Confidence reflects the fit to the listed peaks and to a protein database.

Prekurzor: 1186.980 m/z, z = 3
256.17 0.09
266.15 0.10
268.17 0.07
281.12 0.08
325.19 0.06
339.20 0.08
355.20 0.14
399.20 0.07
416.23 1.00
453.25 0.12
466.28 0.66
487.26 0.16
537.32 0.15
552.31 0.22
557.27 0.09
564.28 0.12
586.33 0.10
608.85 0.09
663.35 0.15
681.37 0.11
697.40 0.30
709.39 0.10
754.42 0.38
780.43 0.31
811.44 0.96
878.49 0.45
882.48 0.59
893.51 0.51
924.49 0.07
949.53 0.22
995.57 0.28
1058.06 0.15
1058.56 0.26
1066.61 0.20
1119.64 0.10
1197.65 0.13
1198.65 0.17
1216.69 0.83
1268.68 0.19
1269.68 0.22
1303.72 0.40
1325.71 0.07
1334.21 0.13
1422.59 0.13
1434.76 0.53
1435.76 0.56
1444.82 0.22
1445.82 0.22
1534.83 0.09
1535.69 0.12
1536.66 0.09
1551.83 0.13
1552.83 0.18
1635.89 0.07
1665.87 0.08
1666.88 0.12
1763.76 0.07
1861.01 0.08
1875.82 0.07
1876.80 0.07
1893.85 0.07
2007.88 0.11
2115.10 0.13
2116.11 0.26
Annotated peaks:
ion	m/z
y4+	466.28
y5+ +A	537.32
y8+ +PML	878.49
y9+ +A	949.53
y11+ +GL	1119.64
y12+ +P	1216.69
y12++	608.85
y13+ +S	1303.72
y14+ +M	1434.76
y21+	2115.10
y21++	1058.06
b3+ +AIA	256.17
b8+	709.39
b9+ +A	780.43
b10+ +L	893.51
b16+	1444.82
int APP	266.15
int PGL	268.17
int QVP	325.19
int GPAL	339.20
int VPTG	355.20
int PAGVQ	453.25
int PAGVQV	552.31
int PQTVM	557.27
y21++ 13C	1058.56
y14+ 13C	1435.76
b16+ 13C	1445.82
y21+ 13C	2116.11
Candidates:
#1 AIALGEGPALPAGVQVPTGPQTVMSPGLAPMLAPPPR (probable, 90%)
Mods: none | Theoretical neutral mass: 3557.9102 Da | Share of listed intensity explained: 51% | Bonds covered: 13 of 36 | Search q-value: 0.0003 | Species: Mus musculus | Neutral mass: 3557.918 Da | Order taken from the database: A1-A3, L4-P8, P11-V16, P17-V23, G27-L28, P30-L32, P34-R37
Probable co-eluting peptide: LASMLDSDTEGEGDIGSTINPSVAMAIAGGPLAPGSR/3 at m/z 1186.58, with y4+ 416.23, y5+ 487.26, y7+ 697.40, y8+ 754.42, y9+ 811.44, y10+ 882.48, y11+ 995.57, y14+ 1268.68, y17+ 1551.83, y18+ 1665.87

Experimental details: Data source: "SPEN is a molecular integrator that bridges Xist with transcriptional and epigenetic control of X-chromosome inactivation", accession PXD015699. The sample was prepared from Mus musculus. Sample conditions: material: nuclear extract; extract: GFP-trap immunoprecipitate. Cleavage enzyme: trypsin. Measured on Q Exactive HF-X (HCD).